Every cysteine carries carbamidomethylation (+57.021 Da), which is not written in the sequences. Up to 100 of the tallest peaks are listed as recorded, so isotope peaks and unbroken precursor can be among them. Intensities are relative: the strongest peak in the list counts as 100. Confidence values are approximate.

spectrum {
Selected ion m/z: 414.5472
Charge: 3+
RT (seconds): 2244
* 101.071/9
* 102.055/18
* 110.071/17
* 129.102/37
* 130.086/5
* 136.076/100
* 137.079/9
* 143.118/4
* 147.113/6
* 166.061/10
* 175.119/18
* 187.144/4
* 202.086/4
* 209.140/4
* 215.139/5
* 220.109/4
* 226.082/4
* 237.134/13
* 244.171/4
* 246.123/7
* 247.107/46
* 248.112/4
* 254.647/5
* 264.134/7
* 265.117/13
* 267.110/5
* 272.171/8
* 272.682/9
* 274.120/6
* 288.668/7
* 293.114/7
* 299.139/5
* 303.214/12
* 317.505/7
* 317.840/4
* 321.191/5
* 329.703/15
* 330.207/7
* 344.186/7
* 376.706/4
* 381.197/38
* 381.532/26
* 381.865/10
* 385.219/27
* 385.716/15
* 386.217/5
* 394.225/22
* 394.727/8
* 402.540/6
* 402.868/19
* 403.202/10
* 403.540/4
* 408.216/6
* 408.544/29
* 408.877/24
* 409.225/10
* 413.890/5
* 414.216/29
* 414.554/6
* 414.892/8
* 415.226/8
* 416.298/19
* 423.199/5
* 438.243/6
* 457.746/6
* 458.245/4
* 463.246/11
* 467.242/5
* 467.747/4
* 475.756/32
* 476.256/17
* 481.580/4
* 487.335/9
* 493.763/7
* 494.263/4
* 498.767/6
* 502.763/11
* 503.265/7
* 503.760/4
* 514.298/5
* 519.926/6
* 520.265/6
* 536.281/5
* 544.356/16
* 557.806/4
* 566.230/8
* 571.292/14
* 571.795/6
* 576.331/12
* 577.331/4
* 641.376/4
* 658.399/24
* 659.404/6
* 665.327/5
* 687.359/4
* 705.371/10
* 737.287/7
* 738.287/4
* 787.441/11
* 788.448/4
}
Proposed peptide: QYYENGALKR
Confidence in the match: confident
Molecular formula: C55H84N16O17; Share of listed intensity explained: 50%; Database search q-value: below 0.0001; Protein match: TonB family protein (DWX27_14185, A0A3E4IDD5); Residues: 78-87; Organism: Bacteroides intestinalis; Neutral mass: 1240.620 Da
Ion assignments:
mz,ion
101.071,a1+
102.055,E immonium
136.076,Y immonium
137.079,Y immonium isotope
175.119,y1+
244.171,y4++
264.134,a2+
265.117,int YE-CO
272.682,y5++
274.120,b2-H2O+
293.114,int YE
303.214,y2+
317.505,y8+++
317.840,y8+++ isotope
321.191,y6-NH3++
329.703,y6++
330.207,y6++ isotope
385.219,y7-H2O++
385.716,y7-NH3++
386.217,y7-NH3++ isotope
394.225,y7++
394.727,y7++ isotope
408.544,p-H2O+++
408.877,p-H2O+++ isotope
416.298,y3+
467.242,y8-NH3++
467.747,y8-NH3++ isotope
475.756,y8++
476.256,y8++ isotope
487.335,y4+
544.356,y5+
566.230,b4-H2O+
641.376,y6-NH3+
658.399,y6+
659.404,y6+ isotope
737.287,b6-H2O+
738.287,b6-H2O+ isotope
787.441,y7+
788.448,y7+ isotope

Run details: Proteins were proteolysed with trypsin. Data were collected with HCD fragmentation on Orbitrap Exploris 480.